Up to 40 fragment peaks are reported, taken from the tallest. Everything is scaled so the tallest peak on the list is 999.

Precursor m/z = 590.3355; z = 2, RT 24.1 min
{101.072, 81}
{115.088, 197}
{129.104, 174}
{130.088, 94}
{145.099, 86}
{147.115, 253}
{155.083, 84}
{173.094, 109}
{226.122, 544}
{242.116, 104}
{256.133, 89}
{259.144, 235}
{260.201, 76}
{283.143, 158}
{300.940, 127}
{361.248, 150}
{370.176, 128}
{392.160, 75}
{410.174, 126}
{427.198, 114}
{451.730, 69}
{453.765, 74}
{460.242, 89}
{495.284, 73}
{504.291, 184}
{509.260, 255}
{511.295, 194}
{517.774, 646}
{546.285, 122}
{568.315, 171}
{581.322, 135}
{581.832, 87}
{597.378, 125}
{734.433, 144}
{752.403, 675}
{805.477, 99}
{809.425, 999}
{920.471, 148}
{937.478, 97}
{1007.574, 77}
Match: ATTTAHHVTIK, firm, 99%
Chemical formula: C51H86N16O16
Precursor error: +13.3 ppm
Intensity explained: 30%
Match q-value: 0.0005
Neutral mass: 1178.656 Da
Assignments: 147.115 y1; 260.201 y2; 361.248 y3; 597.378 y5; 734.433 y6; 805.477 y7; 453.765 y8 2+; 1007.574 y9; 504.291 y9 2+; 173.094 b2; 920.471 b9; 129.104 y1-H2O; 130.088 y1-NH3; 495.284 y9-H2O 2+; 155.083 b2-H2O; 256.133 b3-H2O; 283.143 b6-H2O 2+; 451.730 b9-H2O 2+; 145.099 a2

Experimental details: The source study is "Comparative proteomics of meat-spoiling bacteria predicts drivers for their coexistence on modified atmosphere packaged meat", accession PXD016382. Conditions of this sample: material: bacterial cells; medium: meat simulation medium; time: exponential growth phase. Enzyme: trypsin. Mass spectrometer: Q Exactive HF-X. Fragmentation method: HCD.